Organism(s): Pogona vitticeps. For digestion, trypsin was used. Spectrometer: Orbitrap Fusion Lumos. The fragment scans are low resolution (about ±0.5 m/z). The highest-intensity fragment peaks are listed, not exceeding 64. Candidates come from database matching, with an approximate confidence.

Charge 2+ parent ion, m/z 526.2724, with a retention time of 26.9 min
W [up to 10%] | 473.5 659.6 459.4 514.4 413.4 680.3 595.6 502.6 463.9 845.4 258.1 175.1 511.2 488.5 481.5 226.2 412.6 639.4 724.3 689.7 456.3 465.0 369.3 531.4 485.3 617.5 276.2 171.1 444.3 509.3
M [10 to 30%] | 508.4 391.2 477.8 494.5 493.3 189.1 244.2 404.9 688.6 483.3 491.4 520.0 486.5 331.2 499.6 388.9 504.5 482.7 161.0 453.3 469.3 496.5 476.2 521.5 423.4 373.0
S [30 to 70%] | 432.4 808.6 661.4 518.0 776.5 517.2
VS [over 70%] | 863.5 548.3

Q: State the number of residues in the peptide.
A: Its length is 10 residues.

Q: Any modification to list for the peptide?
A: Modifications to report: none.

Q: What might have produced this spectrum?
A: STSDIGSKTR
Conf.: 99%

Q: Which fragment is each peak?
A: [(161.0, "a2+"), (171.1, "b2-H2O+"), (175.1, "y1+"), (189.1, "b2+"), (258.1, "b3-H2O+"), (331.2, "y6++"), (388.9, "y7++ or b8++"), (391.2, "b4+"), (432.4, "y8++"), (476.2, "a5+"), (491.4, "y4+"), (517.2, "parent-H2O++"), (531.4, "y5-NH3+"), (548.3, "y5+"), (661.4, "y6+"), (776.5, "y7+"), (863.5, "y8+")]

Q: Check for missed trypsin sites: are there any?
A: Yes, 1; the enzyme did not cut after K8.

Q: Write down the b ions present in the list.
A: b2 and b4.

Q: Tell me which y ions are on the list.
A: y1, y4, y5, y6, y7 and y8.

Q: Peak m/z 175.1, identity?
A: m/z 175.1 is labelled y1+, which refers to the last residue (R), charge 1+.